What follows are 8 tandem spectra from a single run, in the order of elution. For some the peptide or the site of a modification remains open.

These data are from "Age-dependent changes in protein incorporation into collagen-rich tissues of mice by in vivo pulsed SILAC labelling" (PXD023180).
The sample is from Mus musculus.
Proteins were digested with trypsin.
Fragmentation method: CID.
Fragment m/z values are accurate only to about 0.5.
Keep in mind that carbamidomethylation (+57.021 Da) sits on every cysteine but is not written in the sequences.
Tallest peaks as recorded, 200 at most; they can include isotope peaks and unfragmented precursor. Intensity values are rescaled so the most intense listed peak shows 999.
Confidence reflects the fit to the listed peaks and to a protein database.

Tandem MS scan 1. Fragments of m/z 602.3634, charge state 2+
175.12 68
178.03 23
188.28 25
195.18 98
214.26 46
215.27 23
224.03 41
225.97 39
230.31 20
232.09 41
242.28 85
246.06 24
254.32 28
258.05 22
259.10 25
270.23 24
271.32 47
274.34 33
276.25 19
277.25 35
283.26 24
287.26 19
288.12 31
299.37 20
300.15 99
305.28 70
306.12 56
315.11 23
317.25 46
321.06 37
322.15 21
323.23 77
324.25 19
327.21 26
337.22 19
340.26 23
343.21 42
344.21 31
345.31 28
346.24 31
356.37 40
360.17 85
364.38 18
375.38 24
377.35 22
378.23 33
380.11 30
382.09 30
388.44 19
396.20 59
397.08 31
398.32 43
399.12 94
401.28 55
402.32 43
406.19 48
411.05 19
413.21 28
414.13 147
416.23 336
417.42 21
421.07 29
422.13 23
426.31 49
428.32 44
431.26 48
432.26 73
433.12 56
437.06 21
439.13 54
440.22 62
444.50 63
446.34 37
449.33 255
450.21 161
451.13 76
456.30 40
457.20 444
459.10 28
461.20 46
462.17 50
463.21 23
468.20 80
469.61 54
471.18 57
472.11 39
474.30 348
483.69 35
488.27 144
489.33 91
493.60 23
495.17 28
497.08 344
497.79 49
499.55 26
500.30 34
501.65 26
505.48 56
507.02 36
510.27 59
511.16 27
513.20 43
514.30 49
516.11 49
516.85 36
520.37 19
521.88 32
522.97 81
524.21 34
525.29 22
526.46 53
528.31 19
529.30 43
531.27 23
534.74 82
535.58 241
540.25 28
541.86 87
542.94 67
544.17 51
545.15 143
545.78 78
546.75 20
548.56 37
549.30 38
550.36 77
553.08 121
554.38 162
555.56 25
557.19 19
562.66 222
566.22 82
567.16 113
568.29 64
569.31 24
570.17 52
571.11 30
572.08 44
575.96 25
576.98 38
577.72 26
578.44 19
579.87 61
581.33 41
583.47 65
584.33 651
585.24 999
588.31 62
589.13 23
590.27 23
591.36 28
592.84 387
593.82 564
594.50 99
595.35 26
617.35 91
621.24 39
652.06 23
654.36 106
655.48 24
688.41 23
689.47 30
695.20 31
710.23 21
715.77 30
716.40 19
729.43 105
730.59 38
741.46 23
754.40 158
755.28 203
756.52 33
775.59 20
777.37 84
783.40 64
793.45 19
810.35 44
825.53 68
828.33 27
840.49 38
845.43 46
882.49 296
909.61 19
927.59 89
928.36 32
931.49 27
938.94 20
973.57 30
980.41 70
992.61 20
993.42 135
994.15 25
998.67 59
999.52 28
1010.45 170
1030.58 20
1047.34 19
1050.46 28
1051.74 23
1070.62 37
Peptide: K[+6.0201]AASGEAK[+6.0201]PQAK[+6.0201]
Reliability: 0.75
Other contenders: something else (0.25)
Labelled peaks:
224.03  y2
259.10  b3-H2O
449.33  y4
535.58  y11++
621.24  b7
654.36  y6
655.48  y6 13C
755.28  b8
783.40  y7
840.49  y8
927.59  y9

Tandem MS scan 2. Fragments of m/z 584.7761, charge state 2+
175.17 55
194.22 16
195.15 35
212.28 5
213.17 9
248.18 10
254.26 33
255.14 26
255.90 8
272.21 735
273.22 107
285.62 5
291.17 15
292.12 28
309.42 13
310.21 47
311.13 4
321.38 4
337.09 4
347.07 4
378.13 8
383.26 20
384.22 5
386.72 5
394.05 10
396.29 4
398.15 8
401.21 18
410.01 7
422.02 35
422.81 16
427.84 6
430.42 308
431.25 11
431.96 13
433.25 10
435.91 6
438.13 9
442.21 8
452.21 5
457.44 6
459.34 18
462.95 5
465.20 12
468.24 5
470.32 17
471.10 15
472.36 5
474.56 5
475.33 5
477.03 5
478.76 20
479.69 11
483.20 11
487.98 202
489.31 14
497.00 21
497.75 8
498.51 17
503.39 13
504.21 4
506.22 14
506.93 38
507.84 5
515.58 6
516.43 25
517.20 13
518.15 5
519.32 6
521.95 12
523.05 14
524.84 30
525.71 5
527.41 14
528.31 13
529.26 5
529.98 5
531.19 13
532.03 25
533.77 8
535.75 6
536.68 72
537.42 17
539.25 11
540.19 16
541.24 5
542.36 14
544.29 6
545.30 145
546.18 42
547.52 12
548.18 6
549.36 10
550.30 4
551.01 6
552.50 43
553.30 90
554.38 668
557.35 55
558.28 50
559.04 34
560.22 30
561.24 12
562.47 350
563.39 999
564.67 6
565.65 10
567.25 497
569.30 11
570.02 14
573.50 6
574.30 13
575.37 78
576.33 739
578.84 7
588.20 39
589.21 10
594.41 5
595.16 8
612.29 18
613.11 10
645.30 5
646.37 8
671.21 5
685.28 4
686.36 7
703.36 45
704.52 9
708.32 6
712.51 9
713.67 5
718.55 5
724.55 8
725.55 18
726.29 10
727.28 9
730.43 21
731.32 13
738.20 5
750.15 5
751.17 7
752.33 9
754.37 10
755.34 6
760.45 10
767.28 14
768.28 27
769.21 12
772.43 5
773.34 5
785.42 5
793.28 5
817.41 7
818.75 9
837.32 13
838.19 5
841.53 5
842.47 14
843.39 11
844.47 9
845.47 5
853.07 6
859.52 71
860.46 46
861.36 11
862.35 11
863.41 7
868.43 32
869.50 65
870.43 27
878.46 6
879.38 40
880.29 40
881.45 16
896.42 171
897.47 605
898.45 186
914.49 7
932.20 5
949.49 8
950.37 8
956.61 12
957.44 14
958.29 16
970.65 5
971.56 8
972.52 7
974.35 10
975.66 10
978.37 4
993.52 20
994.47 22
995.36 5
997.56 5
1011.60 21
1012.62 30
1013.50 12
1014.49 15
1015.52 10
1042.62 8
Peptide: HGNSSQ[+0.9840]REPR
Reliability: 0.95
Other contenders: n/a
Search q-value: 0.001
Source protein: Keratin, type I cytoskeletal 10 (Krt10, P02535)
Position in protein: 183-192
Order taken from the database: N3-Q6
Labelled peaks:
175.17  y1
195.15  b2
254.26  y2-H2O
272.21  y2
292.12  b3-NH3
487.98  y8++
516.43  y9++
557.35  y4
768.28  b7
769.21  b7 13C
869.50  a8
879.38  b8-H2O
897.47  b8
898.45  b8 13C
994.47  b9
995.36  b9 13C

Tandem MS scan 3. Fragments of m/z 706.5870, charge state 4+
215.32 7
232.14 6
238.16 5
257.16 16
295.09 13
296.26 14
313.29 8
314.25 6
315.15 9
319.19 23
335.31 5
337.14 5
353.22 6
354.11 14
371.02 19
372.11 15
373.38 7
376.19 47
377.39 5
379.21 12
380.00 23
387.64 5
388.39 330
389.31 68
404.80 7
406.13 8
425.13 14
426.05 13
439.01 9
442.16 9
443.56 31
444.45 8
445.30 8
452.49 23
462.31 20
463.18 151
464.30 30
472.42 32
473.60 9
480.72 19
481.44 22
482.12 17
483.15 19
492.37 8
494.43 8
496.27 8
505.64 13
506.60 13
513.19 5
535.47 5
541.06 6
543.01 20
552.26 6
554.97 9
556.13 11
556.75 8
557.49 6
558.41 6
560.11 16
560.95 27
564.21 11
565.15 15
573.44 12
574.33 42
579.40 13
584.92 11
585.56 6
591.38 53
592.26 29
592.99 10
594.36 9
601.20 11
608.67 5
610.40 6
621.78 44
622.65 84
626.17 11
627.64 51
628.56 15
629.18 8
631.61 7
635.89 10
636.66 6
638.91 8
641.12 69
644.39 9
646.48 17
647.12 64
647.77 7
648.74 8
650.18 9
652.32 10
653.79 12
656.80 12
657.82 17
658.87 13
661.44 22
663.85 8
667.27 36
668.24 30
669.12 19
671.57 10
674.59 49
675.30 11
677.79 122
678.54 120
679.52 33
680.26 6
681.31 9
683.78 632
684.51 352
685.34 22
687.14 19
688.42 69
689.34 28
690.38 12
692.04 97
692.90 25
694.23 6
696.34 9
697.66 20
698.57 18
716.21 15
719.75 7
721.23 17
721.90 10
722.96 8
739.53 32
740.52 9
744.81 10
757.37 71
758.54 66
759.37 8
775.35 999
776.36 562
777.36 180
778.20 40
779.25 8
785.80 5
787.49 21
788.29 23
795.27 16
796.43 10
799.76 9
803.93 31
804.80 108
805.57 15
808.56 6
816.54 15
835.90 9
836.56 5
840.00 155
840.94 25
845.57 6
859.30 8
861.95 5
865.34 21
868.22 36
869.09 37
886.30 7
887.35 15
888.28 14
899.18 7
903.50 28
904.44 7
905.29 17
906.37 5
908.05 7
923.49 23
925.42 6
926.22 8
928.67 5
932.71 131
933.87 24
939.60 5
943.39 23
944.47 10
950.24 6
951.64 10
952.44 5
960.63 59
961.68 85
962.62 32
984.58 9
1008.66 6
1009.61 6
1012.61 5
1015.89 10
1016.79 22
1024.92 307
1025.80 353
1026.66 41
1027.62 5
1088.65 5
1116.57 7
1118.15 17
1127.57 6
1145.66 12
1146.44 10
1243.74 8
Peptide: GRPQGPSQDSSR[+0.9840]QPQAGQGQPSQSGSGR
Reliability: 0.50
Other contenders: GRPQGPSQDSSRQ[+0.9840]PQAGQGQPSQSGSGR (0.20); GRPQGPSQDSSRQPQAGQGQPSQSGSGR at M+1 (0.15); GRPQGPSQDSSRQPQ[+0.9840]AGQGQPSQSGSGR (0.05)
Source protein: Filaggrin-2 (Flg2, Q2VIS4)
Labelled peaks (top candidate):
319.19  y3
376.19  y4
377.39  y4 13C
388.39  y8++
463.18  y5
464.30  y5 13C
574.33  y6-NH3
591.38  y6
677.79  b20-H2O+++
678.54  y7
679.52  y7 13C
683.78  b20+++
692.04  b13++
757.37  y8-H2O
775.35  y8
776.36  y8 13C
804.80  b15++
840.00  b16++
903.50  y9
904.44  y9 13C
923.49  b9
932.71  b18++
960.63  y10
1024.92  b20++

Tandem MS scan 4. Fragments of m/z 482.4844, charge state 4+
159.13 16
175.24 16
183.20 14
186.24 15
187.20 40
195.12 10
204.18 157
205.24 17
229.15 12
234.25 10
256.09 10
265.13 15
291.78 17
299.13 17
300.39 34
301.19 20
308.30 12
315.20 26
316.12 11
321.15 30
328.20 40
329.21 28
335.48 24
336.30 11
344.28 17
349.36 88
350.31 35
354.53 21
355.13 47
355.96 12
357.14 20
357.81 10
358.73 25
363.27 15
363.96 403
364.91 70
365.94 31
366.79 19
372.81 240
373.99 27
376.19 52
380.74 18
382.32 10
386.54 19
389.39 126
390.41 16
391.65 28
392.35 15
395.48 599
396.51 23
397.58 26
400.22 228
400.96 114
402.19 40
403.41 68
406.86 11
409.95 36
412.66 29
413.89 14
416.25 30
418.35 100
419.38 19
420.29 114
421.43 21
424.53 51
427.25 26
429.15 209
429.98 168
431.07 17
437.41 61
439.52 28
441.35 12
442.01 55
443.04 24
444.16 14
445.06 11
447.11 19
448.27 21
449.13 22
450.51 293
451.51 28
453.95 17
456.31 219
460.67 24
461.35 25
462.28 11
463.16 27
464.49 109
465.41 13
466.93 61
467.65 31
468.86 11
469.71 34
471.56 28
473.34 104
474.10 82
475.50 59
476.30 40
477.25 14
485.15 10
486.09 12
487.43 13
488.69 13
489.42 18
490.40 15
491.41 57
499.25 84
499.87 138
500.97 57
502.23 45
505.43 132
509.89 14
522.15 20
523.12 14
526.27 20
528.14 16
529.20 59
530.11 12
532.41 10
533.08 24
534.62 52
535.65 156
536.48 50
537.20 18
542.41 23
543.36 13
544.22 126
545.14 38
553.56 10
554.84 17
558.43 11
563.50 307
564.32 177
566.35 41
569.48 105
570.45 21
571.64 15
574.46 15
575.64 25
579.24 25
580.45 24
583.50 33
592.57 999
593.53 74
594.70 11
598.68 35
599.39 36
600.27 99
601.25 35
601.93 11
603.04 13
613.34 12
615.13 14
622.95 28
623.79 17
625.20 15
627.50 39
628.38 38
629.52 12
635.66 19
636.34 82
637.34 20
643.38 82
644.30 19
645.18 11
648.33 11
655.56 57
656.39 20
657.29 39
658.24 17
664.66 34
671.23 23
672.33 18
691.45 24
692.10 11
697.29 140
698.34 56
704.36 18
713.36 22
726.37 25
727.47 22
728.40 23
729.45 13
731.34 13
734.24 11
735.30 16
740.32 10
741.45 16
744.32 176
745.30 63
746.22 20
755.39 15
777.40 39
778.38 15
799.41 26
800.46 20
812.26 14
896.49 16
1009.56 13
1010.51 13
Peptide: unidentified

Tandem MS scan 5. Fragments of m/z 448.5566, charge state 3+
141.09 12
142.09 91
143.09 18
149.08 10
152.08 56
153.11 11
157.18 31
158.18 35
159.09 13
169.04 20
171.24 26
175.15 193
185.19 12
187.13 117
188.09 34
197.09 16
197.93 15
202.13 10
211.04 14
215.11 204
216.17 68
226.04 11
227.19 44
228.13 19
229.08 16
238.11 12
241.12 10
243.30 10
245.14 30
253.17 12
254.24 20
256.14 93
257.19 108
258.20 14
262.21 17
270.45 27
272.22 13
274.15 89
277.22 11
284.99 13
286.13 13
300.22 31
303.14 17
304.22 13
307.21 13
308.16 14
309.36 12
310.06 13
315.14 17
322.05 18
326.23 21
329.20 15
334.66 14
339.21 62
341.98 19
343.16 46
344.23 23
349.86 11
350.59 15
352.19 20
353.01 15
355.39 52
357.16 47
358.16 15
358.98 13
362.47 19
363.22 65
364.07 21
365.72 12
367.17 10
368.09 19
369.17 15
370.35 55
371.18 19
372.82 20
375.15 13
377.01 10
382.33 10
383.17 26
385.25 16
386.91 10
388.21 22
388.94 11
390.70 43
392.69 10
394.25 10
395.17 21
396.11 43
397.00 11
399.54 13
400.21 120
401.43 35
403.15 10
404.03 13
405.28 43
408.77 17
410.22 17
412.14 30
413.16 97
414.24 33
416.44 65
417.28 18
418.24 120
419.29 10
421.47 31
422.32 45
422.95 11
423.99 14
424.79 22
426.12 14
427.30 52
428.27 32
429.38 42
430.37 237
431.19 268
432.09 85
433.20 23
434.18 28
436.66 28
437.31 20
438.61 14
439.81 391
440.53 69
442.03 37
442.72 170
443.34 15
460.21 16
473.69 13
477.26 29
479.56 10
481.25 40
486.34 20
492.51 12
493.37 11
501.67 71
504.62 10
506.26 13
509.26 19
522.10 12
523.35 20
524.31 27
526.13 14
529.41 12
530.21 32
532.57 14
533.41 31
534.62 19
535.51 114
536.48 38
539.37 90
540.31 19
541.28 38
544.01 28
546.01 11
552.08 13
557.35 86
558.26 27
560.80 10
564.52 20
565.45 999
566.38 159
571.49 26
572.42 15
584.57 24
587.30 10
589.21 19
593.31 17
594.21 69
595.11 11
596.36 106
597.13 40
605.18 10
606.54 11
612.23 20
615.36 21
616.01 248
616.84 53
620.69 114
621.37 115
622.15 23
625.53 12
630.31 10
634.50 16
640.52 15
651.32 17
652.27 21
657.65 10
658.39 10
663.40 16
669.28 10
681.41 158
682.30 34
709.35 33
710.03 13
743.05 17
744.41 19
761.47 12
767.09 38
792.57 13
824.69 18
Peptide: LTGAVMHYGNM[+15.9949]K[+6.0201]
Reliability: 0.85
Other contenders: LTGAVM[+15.9949]HYGNMK[+6.0201] (0.10)
The site of the modification is ambiguous.
Order taken from the database: G3-A4, V5-N10
Labelled peaks (top candidate):
187.13  a2
215.11  b2
300.22  y2
343.16  b4
442.72  precursor-H2O+++
565.45  y10++
596.36  b11++
616.01  y11++

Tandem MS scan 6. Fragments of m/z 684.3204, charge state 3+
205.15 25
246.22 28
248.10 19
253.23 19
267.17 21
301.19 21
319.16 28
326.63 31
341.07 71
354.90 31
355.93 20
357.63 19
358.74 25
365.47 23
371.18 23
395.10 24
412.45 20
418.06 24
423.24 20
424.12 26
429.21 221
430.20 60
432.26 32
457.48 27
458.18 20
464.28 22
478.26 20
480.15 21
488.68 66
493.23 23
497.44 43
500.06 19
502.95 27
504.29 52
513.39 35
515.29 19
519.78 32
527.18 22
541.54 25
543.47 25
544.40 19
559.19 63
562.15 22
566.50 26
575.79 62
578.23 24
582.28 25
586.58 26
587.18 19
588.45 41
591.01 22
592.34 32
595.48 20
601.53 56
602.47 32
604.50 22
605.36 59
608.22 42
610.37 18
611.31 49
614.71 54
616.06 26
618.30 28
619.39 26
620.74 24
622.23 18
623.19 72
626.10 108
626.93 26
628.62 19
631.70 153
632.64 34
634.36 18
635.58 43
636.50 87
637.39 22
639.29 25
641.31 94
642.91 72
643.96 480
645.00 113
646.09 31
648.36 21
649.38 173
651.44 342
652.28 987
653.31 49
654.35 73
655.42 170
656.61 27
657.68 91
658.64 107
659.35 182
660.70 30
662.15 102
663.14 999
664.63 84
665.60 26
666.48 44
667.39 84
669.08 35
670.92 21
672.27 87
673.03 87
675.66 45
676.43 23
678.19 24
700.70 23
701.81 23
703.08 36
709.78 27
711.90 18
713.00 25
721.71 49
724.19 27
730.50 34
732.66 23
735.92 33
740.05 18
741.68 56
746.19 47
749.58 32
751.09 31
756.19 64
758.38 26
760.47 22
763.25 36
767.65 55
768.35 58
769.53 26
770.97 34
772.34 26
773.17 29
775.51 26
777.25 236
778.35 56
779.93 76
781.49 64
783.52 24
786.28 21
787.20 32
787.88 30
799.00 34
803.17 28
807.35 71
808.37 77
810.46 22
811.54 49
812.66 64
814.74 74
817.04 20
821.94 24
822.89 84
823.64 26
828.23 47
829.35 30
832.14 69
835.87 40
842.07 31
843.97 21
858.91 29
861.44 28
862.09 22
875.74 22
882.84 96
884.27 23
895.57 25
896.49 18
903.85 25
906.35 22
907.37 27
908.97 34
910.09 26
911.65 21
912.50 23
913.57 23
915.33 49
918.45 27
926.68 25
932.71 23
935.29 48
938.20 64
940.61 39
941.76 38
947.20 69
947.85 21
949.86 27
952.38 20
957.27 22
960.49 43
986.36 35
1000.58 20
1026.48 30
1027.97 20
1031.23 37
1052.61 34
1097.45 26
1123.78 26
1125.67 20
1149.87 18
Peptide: SAETEK[+6.0201]EM[+15.9949]ANMK[+6.0201]EDFEK[+6.0201]
Reliability: 0.85
Other contenders: SAETEK[+6.0201]EMANM[+15.9949]K[+6.0201]EDFEK[+6.0201] (0.10)
The site of the modification is ambiguous.
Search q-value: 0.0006
Source protein: Myosin-4 (Myh4, Q5SX39)
Position in protein: 846-862
Order taken from the database: S1-A2, T4-K6, E7-M11, K12-D14, F15-K17
Labelled peaks (top candidate):
429.21  y3
430.20  y3 13C
631.70  y15+++
652.28  b6
653.31  b6 13C
655.42  y16+++ or y5-H2O
807.35  y6
822.89  y13-H2O++
882.84  y14++

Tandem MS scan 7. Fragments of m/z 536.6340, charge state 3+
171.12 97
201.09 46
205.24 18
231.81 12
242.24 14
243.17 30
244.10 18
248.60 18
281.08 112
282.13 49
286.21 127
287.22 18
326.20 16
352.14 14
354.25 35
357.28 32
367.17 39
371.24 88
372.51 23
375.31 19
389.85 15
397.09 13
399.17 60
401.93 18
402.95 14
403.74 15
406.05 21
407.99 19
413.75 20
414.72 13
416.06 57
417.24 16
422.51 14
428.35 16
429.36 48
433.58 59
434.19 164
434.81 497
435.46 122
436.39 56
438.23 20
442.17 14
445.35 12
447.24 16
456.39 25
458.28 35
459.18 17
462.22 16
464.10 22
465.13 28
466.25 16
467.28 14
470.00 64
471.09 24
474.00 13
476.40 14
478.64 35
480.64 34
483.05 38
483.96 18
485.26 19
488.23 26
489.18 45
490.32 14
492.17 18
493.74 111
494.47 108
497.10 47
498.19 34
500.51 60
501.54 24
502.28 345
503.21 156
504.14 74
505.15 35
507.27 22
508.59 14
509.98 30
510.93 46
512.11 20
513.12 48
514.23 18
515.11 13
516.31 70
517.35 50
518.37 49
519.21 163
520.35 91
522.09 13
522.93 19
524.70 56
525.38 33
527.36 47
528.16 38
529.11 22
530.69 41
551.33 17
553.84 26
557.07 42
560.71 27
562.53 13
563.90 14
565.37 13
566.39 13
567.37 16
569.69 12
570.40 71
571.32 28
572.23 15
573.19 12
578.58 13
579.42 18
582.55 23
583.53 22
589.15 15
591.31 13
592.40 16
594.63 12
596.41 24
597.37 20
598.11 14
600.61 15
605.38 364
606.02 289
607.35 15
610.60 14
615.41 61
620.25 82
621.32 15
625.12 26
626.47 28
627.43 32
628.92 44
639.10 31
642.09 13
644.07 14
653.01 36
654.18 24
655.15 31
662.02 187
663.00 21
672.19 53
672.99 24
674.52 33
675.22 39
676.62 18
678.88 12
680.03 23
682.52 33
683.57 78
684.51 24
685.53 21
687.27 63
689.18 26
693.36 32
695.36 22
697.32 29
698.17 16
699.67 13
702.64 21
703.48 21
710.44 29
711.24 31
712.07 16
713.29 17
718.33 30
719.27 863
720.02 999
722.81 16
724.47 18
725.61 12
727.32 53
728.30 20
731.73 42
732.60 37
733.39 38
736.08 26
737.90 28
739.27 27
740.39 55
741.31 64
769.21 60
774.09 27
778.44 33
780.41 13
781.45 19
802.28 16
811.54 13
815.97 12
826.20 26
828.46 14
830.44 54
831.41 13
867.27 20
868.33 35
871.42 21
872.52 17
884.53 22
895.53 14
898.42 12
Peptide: AVDIPHM[+15.9949]DIEALK[+6.0201]K[+6.0201]
Reliability: 0.95
Other contenders: n/a
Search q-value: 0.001
Source protein: Large ribosomal subunit protein uL1 (Rpl10a, P53026)
Position in protein: 79-92
Order taken from the database: A1-V2, P5-K14
Labelled peaks:
171.12  b2
286.21  b3
371.24  a4
399.17  b4
662.02  y11++
719.27  y12++

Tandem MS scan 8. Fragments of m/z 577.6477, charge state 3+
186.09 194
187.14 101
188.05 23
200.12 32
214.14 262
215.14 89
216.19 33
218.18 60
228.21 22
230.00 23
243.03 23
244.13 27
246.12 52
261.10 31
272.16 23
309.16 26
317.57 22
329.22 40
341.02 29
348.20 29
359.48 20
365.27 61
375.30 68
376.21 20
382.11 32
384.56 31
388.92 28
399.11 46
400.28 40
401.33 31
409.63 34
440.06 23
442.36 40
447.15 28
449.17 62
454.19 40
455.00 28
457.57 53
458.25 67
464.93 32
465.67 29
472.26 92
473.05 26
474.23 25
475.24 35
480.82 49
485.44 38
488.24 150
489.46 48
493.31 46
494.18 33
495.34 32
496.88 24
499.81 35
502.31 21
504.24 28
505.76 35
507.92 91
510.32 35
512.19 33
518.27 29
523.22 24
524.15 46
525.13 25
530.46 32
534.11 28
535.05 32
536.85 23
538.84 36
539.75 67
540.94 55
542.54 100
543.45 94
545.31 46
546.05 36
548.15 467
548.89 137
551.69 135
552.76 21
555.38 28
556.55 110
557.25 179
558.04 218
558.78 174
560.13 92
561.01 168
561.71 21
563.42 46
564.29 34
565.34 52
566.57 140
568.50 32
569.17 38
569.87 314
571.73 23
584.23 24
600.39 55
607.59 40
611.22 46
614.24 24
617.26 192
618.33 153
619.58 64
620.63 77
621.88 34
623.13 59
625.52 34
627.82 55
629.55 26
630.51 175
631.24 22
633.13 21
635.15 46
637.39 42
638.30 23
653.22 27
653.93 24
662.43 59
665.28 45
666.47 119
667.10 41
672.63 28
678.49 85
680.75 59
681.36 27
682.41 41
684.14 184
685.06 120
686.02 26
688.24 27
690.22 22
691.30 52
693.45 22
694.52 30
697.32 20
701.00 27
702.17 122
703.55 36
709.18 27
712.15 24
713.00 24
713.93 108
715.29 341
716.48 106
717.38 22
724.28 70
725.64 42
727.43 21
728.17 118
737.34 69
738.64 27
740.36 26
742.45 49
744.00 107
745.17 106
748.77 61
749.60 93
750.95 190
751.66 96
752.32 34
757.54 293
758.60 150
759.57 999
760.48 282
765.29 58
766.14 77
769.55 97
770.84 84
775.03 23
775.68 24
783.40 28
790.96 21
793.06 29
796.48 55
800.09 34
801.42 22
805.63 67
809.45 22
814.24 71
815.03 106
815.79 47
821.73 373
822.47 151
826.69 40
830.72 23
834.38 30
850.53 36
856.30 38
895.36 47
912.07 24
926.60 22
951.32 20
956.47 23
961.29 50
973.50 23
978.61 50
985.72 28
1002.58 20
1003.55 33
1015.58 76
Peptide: NVNAGGHK[+6.0201]LGLGLEFQA
Reliability: 0.99
Other contenders: n/a
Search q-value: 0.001
Source protein: Non-selective voltage-gated ion channel VDAC1 (Vdac1, Q60932)
Position in protein: 280-296
Order taken from the database: N1-V2, N3-E14
Labelled peaks:
186.09  a2
214.14  b2
548.15  b16+++
684.14  b14++
757.54  b15++
759.57  y15++
821.73  b16++